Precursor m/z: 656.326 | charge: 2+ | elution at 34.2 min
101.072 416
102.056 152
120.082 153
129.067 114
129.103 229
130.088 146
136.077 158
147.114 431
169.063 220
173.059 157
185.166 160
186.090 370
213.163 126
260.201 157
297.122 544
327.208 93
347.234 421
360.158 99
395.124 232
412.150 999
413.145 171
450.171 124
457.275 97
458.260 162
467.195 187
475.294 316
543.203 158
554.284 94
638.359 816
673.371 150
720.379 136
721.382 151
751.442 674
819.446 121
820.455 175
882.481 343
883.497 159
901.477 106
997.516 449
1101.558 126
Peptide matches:
#1 EGQDMLYQSLK | 0.99
Calculated mass: 1310.6177 Da
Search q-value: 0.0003
Observed mass: 1310.637 Da
Peptide ends: one end was not made by the enzyme
Order not fixed by the main ion series: E1-Q3
Explained peaks:
| m/z | ion |
|---|---|
| 412.15 | b4-H2O |
| 638.36 | y5 |
| 751.44 | y6 |
| 297.12 | b3-H2O |
| 997.52 | y8 |
| 147.11 | y1 |
| 347.23 | y3 |
| 101.07 | immonium Q |
| 186.09 | internal GQ |
| 882.48 | y7 |
| 475.29 | y4 |
| 129.10 | y1-H2O |
| 169.06 | b2-H2O |
| 458.26 | y4-NH3 |
| 136.08 | immonium Y |
| 260.20 | y2 |
| 102.06 | a1 |
| 130.09 | y1-NH3 |
| 554.28 | y9-H2O++ |

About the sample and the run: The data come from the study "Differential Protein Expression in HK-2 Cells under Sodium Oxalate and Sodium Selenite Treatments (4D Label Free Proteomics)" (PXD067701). The sample was sourced from Homo sapiens. Sample details: strain: HK-2; material: cells; treatment: sodium oxalate. Cleaved with trypsin. Acquisition: HCD on Q Exactive.